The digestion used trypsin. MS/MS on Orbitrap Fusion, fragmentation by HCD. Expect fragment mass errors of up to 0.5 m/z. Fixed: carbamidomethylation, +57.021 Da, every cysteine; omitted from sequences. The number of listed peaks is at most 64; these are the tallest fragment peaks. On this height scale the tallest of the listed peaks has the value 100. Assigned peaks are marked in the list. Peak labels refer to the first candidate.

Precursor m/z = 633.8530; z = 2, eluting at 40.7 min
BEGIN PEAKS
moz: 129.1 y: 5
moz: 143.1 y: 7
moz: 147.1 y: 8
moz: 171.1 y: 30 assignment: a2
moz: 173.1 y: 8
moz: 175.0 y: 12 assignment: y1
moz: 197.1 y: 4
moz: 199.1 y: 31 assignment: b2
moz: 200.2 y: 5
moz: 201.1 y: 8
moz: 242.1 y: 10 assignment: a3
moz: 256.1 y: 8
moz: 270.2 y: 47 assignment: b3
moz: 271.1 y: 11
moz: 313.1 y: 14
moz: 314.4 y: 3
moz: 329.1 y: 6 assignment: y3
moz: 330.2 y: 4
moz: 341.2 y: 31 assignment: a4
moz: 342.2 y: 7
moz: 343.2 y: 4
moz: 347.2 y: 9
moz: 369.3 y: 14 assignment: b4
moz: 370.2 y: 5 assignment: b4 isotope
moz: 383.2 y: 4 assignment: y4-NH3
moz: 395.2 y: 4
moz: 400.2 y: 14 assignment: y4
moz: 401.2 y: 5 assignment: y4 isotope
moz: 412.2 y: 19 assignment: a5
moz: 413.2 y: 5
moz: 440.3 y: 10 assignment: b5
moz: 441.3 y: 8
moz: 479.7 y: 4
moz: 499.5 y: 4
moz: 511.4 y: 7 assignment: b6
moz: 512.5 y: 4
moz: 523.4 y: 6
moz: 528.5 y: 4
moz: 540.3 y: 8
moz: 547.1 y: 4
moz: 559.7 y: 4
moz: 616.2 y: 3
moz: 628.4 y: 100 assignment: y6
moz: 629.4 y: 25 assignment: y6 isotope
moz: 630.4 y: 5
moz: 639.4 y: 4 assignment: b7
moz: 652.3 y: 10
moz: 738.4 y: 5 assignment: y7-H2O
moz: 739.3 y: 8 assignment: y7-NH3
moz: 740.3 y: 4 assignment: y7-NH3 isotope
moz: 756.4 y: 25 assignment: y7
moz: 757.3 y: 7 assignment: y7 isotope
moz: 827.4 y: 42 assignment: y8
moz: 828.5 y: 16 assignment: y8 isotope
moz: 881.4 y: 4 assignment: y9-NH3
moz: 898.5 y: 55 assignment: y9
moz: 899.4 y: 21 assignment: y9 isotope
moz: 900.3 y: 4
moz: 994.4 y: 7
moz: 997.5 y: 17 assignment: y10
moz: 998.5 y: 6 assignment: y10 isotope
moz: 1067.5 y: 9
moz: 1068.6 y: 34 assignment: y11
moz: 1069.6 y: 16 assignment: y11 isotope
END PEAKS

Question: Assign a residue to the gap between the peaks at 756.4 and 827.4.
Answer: The peaks are 71.0 apart, matching alanine (A) with residue mass 71.0.

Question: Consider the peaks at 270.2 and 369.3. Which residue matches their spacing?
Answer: The difference is 99.1, which corresponds to valine (V), residue mass 99.1.

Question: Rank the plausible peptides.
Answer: VVAVAAQPMAPGR
Match confidence: near certain

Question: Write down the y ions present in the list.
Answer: y1, y3, y4, y6, y7, y8, y9, y10 and y11.